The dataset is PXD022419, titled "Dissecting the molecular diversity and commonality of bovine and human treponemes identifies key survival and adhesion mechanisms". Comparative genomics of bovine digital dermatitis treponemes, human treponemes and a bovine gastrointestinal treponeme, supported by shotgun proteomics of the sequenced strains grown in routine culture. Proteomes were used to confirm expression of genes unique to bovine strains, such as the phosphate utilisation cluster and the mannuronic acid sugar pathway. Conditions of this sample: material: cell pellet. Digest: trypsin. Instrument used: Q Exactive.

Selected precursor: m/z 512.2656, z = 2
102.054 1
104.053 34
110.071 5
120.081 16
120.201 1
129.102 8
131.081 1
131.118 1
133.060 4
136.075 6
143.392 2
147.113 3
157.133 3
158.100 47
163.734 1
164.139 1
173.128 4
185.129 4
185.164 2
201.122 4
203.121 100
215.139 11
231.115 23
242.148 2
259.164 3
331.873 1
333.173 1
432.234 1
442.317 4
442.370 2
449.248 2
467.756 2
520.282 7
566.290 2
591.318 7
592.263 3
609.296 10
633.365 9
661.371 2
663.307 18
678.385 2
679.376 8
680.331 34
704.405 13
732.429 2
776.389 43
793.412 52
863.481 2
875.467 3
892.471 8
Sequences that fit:
1. MVIASIDM(ox)K	highly likely
Formula: C43H78N10O14S2
Bond coverage: 5 of 8
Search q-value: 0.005
Neutral mass: 1022.517 Da
Residues whose order the peaks leave open: S5-M8
Peak identities:
104.053,M immonium
129.102,y1-H2O
147.113,y1
157.133,int(IA-CO)
173.128,int(SI-CO)
185.129,int(IA)
201.122,int(SI)
203.121,a2
231.115,b2
592.263,y5-NH3
609.296,y5
663.307,y6-NH3
680.331,y6
776.389,y7-NH3
793.412,y7
875.467,y8-NH3
892.471,y8